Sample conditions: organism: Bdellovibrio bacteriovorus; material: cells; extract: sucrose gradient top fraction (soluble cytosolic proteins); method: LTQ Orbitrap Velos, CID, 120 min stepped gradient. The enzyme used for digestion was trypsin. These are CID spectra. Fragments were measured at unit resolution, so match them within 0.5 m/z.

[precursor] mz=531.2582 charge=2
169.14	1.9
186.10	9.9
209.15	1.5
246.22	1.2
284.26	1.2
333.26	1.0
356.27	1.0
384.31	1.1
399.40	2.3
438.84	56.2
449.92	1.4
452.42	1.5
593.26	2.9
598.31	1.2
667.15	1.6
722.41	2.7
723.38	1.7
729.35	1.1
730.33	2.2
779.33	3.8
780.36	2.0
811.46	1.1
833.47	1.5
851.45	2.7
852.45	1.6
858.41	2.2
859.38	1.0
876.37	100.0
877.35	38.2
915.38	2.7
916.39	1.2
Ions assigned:
- 593.26: y4
- 722.41: y5
- 779.33: y6
- 876.37: y7
- 438.84: y7^2
- 186.10: b2
- 598.31: b6
- 729.35: b7
- 915.38: b8
- 858.41: y7-H2O
- 780.36: y6 iso1
- 877.35: y7 iso1
- 916.39: b8 iso1
Candidate sequences: {"GKPGEEMWK": "99%"}
Mods: none | Error: +0.6 ppm | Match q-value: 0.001 | Source protein: Uncharacterized protein (Bd2685, Q6MJT3) | Species: Bdellovibrio bacteriovorus | Precursor neutral mass: 1060.502 Da | Residues whose order the peaks leave open: G1-K2